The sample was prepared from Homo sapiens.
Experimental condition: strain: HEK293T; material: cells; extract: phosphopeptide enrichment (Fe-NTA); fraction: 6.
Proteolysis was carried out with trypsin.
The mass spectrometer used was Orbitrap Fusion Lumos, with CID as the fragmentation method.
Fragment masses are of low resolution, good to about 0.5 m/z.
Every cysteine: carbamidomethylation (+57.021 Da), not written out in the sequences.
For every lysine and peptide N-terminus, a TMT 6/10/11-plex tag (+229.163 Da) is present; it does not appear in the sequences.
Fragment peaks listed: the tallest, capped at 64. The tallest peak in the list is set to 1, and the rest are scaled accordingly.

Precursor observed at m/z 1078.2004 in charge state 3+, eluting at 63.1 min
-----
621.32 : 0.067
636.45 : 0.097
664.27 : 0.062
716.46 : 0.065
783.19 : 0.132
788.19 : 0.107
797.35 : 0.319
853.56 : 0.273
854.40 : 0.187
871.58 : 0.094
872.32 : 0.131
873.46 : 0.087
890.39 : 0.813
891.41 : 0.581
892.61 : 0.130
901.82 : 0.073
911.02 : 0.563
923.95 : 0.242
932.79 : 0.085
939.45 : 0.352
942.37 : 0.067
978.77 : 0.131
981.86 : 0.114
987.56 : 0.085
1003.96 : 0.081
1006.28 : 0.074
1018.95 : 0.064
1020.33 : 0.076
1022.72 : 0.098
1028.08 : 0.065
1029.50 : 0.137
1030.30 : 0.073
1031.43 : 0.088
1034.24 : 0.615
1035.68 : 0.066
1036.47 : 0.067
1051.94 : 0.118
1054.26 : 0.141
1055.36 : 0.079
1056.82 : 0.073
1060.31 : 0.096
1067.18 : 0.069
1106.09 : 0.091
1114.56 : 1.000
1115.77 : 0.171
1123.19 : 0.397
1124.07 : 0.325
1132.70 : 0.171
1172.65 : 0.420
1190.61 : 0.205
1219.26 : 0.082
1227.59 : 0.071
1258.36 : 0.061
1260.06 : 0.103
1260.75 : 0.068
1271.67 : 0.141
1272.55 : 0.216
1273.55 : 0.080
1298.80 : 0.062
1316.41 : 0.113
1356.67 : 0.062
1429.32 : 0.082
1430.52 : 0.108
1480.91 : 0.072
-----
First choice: EKPELSEPSHLNGPSS(+79.97)DPEAAFLSR
Estimated probability: 70%
Could also be: EKPELSEPSHLNGPS(+79.97)SDPEAAFLSR 30%
These differ only in where the modification sits.
From protein: Serine/threonine-protein kinase WNK1 (WNK1, Q9H4A3)
Location: 1997-2021
Organism: Homo sapiens
Observed mass: 3231.579 Da
Annotated peaks for the first candidate:
ion	m/z
b16(2+)	1114.56
y8	890.39
y8 M+1	891.41
b17-98(2+)	1123.19
b13(2+)	939.45
b10(2+)	797.35
b11(2+)	853.56
y17-18(2+)	923.95
b7 or b20-98(2+)	1271.67
y18(2+)	981.86
b7(2+)	636.45
b15(2+)	1031.43
y17(2+) or y18-98(2+)	932.79
b24-98(2+)	1480.91
b4	942.37
b2	716.46
y12	1356.67
y6	664.27